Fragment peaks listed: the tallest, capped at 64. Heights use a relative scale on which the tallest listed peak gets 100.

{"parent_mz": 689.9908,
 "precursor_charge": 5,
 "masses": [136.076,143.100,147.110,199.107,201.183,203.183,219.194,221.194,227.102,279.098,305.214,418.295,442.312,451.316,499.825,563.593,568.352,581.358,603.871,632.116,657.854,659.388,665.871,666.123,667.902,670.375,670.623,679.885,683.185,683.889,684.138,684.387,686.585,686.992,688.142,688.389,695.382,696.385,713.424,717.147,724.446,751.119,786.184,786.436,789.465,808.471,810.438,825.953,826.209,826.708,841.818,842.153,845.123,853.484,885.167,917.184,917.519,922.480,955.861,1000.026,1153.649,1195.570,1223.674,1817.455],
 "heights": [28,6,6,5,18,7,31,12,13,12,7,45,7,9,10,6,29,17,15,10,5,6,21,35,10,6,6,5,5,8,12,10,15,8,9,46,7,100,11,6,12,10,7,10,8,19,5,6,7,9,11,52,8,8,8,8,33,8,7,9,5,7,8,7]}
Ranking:
* [+304.2054]-LYDPETGDLK[+304.2054]EEIQAHDK[+304.2054]K[+304.2054], very high
Modified residues: an iTRAQ 8-plex tag on the N-terminus, an iTRAQ 8-plex tag on K10, an iTRAQ 8-plex tag on K18 and an iTRAQ 8-plex tag on K19 | Molecular formula: C125[13C]28H249N37[15N]4O47 | Calculated mass: 3444.9175 Da | Precursor error: +0.0 ppm | Share of listed intensity explained: 58% | Precursor neutral mass: 3444.918 Da | Residues the ladder does not order: none
Matched peaks: 136.076 = imm(Y), 199.107 = PE-28 internal, 227.102 = PE internal, 279.098 = YD internal, 305.214 = tag ion, 418.295 = b1, 442.312 = y2^2, 451.316 = y1, 499.825 = y3^2, 568.352 = y4^2, 581.358 = b2, 603.871 = y5^2, 659.388 = y6-17^2, 667.902 = y6^2, 686.585 = precursor-17^5, 696.385 = b3, 713.424 = y10^3, 724.446 = y7^2, 751.119 = y11^3, 789.465 = y12^3, 808.471 = y13^3, 842.153 = y14^3, 853.484 = y9^2, 885.167 = y15^3, 917.519 = y16^3, 922.480 = b5, 955.861 = y17^3, 1000.026 = b12^2, 1195.570 = b8

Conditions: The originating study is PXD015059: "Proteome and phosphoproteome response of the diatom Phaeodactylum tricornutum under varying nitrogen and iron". The sample under study is from Phaeodactylum tricornutum. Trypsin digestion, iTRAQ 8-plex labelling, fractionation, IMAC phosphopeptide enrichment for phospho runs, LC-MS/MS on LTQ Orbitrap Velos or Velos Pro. Measurements were performed with LTQ Orbitrap Velos as the instrument.